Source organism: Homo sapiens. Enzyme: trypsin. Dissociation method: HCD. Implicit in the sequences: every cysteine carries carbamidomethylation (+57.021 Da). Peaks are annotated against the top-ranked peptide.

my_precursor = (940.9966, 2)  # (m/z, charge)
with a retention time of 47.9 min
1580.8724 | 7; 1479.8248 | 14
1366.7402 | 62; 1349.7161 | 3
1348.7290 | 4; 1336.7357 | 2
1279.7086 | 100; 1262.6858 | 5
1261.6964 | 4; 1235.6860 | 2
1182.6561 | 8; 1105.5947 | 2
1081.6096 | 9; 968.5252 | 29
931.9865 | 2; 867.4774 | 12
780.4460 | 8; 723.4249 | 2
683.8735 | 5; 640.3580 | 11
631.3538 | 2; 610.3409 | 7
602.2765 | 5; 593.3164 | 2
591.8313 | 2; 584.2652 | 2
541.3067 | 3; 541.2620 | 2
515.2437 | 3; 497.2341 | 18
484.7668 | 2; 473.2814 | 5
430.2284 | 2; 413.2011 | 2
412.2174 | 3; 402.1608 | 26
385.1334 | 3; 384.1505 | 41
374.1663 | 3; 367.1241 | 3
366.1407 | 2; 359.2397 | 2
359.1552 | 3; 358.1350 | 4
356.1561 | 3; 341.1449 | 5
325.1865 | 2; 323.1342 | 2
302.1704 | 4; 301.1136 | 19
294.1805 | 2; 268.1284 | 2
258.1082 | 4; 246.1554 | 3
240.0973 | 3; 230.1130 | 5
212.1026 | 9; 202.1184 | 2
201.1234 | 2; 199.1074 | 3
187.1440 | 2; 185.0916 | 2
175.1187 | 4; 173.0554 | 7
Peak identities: 173.06 = b1 | 175.12 = y1 | 185.09 = int. SP | 199.11 = int. PT | 201.12 = int. LS | 202.12 = int. QT-CO | 212.10 = int. QT-H2O | 230.11 = int. QT | 246.16 = y2 | 301.11 = b2 | 302.17 = int. TLS | 359.24 = y3 | 374.17 = a3 | 384.15 = b3-H2O | 385.13 = b3-NH3 | 402.16 = b3 | 430.23 = int. QTLS | 473.28 = y4 | 484.77 = y9 2+ | 497.23 = b4-H2O | 515.24 = b4 | 541.31 = y10 2+ | 584.27 = b5-H2O | 591.83 = y11 2+ | 593.32 = y5-NH3 | 602.28 = b5 | 610.34 = y5 | 631.35 = y12-H2O 2+ | 640.36 = y12 2+ | 683.87 = y13 2+ | 723.42 = y6 | 780.45 = y7 | 867.48 = y8 | 931.99 = p-H2O 2+ | 968.53 = y9 | 1081.61 = y10 | 1182.66 = y11 | 1261.70 = y12-H2O | 1262.69 = y12-NH3 | 1279.71 = y12 | 1348.73 = y13-H2O | 1349.72 = y13-NH3 | 1366.74 = y13 | 1479.82 = y14 | 1580.87 = y15
Proposed peptide: [+43.0058]-EQTLSPTITSGLHNIAR
Confidence: very high
Chemical formula: C79H133N25O28
Theoretical neutral mass: 1879.9752 Da
Bonds covered: 16 of 16
Protein's organism: Homo sapiens
Neutral mass: 1879.979 Da
Order not shown by the fragments: none